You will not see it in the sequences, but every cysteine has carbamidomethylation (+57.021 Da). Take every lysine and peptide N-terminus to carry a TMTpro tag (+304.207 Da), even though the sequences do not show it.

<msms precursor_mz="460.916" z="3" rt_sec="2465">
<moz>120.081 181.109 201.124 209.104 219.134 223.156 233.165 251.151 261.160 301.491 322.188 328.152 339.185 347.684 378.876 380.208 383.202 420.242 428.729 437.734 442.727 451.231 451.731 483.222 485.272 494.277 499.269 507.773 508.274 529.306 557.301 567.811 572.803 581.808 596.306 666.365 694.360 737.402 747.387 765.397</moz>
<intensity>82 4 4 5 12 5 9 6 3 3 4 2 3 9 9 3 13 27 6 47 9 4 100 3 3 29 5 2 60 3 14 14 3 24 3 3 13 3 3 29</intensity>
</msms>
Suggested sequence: DHHAHLFLS (prob. 99%)
PTMs: only the fixed ones | Chemical formula: C57[13C]7H94N16[15N]2O16 | Calculated monoisotopic mass: 1379.7271 Da | Backbone bonds with an ion: 7 of 8 | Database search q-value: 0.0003 | Source protein: 4-aminobutyrate aminotransferase, mitochondrial (Abat, P61922) | Precursor neutral mass: 1379.726 Da | Peptide ends: one end was not made by the enzyme
Peak identities: 120.08 (immonium F), 181.11 (internal-HA-28), 201.12 (y2-18), 209.10 (internal-HA), 219.13 (y2), 223.16 (internal-HL-28), 233.17 (internal-LF-28), 251.15 (internal-HL), 261.16 (internal-LF), 322.19 (internal-AHL), 347.68 (b3(2+)), 383.20 (b4(2+)), 420.24 (b1), 442.73 (b5-18(2+)), 451.73 (b5(2+)), 483.22 (internal-HHAH), 499.27 (b6-18(2+)), 508.27 (b6(2+)), 529.31 (a2), 557.30 (b2), 572.80 (b7-18(2+)), 581.81 (b7(2+)), 666.37 (a3), 694.36 (b3), 737.40 (a4), 747.39 (b4-18), 765.40 (b4)

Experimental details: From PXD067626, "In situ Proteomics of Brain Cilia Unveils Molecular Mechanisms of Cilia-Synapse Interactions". The biological source of the sample is Mus musculus. Experimental condition: extract: streptavidin-enriched biotinylated proteins; fraction: fraction 5. Proteins were cut into peptides with trypsin. Fragmentation by HCD.